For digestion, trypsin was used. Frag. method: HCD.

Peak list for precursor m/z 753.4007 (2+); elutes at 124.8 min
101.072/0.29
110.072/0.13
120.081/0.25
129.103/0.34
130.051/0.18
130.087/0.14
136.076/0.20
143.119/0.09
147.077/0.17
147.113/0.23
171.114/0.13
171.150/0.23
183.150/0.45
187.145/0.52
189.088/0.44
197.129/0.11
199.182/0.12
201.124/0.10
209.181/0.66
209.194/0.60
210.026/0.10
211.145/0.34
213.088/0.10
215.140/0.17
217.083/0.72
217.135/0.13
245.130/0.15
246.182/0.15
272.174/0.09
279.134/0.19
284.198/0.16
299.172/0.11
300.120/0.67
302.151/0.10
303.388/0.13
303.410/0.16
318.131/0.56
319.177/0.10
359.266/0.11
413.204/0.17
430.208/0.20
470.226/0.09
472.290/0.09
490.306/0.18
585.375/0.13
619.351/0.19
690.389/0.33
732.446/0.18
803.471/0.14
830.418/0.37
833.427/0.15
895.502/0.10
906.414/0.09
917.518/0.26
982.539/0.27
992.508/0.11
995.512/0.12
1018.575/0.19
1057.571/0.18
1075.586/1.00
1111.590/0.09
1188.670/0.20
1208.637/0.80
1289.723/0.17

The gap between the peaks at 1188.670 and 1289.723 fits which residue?
The distance between the peaks is 101.053, which fits the residue mass of threonine (T), 101.048.

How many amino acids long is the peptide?
14 residues long.

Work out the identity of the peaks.
147.113: y_1 +K, 246.182: y_2 +V, 359.266: y_3 +I, 490.306: y_4 +M, 619.351: y_5 +E, 690.389: y_6 +A, 803.471: y_7 +L, 917.518: y_8 +N, 1075.586: y_10 +GT, 1188.670: y_11 +L, 1289.723: y_12 +T, 217.083: b_2 +SE, 318.131: b_3 +T, 129.103: y_1-H2O, 130.087: y_1-NH3, 1057.571: y_10-H2O, 300.120: b_3-H2O, 413.204: b_4-H2O, 470.226: b_5-H2O, 189.088: a_2

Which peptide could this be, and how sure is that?
SETLGTNLAEMIVK
Conf.: 99%
Apparently also in the isolation window: LGQPESYFLSLPR, 2+, precursor 753.91. Ions: 171.114: b_2, 272.174: y_2, 299.172: b_3, 472.290: y_4, 585.375: y_5, 732.446: y_6, 895.502: y_7, 982.539: y_8, 1111.590: y_9, 1208.637: y_10